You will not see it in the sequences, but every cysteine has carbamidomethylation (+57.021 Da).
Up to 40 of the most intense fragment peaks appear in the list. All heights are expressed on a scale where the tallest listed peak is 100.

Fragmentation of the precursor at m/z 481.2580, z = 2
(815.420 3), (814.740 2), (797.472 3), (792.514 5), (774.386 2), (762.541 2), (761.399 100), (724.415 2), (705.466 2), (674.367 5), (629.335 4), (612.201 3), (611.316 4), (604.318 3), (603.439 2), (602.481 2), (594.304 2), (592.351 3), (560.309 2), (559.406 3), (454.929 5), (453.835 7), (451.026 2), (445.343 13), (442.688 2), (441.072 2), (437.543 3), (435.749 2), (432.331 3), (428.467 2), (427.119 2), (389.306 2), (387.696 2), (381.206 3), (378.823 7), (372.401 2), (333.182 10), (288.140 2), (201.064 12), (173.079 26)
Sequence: SISNQVWK
ID confidence: almost certain, 99%
Monoisotopic mass: 960.5029 Da
Precursor mass error: -1.5 ppm
Intensity explained: 51%
Cleavages seen: 5 of 7
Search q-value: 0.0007
Peak identities: y2 at 333.18, y6++ at 381.21, y4 at 560.31, b6-H2O at 611.32, b6 at 629.34, y5 at 674.37, y6 at 761.40, b7 at 815.42

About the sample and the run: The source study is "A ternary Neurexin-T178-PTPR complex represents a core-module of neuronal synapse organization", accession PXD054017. The study covers Mus musculus and Rattus norvegicus. The sample: material: brain membrane fraction; treatment: affinity purification with anti-NRX1A; method: Orbitrap Elite, CID top10. Peptides were generated by digestion with trypsin. The method of fragmentation was CID.